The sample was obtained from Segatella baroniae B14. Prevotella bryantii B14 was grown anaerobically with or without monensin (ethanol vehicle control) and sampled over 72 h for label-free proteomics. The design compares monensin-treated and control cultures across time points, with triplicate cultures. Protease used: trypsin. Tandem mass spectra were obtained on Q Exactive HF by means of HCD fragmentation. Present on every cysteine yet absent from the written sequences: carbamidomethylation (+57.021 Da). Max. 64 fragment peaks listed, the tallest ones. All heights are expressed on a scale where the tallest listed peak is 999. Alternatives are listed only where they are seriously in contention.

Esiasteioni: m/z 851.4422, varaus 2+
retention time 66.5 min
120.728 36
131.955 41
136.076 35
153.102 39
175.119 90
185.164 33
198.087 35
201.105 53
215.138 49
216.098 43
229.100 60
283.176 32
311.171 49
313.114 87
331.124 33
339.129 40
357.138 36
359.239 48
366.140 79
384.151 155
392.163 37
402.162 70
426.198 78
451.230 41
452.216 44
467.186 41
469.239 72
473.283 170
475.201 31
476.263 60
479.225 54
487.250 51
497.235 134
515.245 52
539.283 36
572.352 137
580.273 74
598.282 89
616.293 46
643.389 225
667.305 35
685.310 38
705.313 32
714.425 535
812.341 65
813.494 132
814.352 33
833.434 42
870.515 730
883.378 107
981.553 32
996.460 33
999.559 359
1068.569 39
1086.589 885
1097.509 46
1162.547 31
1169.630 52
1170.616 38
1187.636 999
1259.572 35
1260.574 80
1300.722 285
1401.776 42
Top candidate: AN[Deamidated]GGTLTSEGVAAVNALR
Confidence: secure, 98%
PTMs: deamidation on N2 | Mass error: +0.3 ppm | Backbone bonds with an ion: 13 of 17 | Species: Segatella baroniae | Measured neutral mass: 1700.870 Da | Order not shown by the fragments: A1-G4, A16-L17
Identified fragments: 175.12 (y1), 215.14 (internal TL), 216.10 (a3), 331.12 (internal N[Deamidated]GGT), 359.24 (y3), 384.15 (b5-H2O), 402.16 (b5), 473.28 (y4), 487.25 (a6), 497.24 (b6-H2O), 515.25 (b6), 572.35 (y5), 598.28 (b7-H2O), 616.29 (b7), 643.39 (y6), 685.31 (b8-H2O), 714.43 (y7), 813.49 (y8), 814.35 (b9-H2O), 870.52 (y9), 981.55 (y10-H2O), 999.56 (y10), 1068.57 (y11-H2O), 1086.59 (y11), 1169.63 (y12-H2O), 1170.62 (y12-NH3), 1187.64 (y12), 1300.72 (y13), 1401.78 (y14)